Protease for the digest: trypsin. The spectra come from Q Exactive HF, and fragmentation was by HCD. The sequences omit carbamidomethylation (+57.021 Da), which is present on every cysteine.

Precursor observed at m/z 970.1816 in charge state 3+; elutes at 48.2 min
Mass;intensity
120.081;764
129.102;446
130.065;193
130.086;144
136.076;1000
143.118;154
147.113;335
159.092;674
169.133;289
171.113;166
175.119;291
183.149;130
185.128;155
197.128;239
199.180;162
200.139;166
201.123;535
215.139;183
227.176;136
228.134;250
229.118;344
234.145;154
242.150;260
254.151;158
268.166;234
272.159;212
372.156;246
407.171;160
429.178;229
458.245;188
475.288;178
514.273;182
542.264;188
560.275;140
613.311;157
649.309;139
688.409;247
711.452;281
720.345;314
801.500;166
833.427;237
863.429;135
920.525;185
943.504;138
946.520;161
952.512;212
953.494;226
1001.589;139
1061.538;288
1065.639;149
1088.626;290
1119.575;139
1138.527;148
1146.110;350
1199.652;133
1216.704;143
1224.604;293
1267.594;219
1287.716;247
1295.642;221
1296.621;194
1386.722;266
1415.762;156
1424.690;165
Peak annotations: 129.102 y1-H2O; 130.086 y1-NH3; 136.076 immonium Y; 147.113 y1; 215.139 a2; 234.145 y2; 242.150 internal GIA; 372.156 b3-H2O; 429.178 b4-H2O; 475.288 y4; 542.264 b5-H2O; 560.275 b5; 613.311 b6-H2O; 688.409 y6; 1001.589 y9; 1088.626 y10; 1138.527 b11; 1199.652 y11-NH3; 1216.704 y11; 1267.594 b12; 1287.716 y12; 1415.762 y13
Best hit: ELM[Oxidation]GIAGSSYLEIIQAQSSLLNVQLSK
Chance of being right: 90%
Modifications: oxidation on M3; Calculated mass: 2907.5263 Da; Bond coverage: 12 of 26; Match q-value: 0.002; Precursor neutral mass: 2907.523 Da; Order not fixed by the main ion series: E1-I5, A6-L11, S19-L21, N22-V23, Q24-L25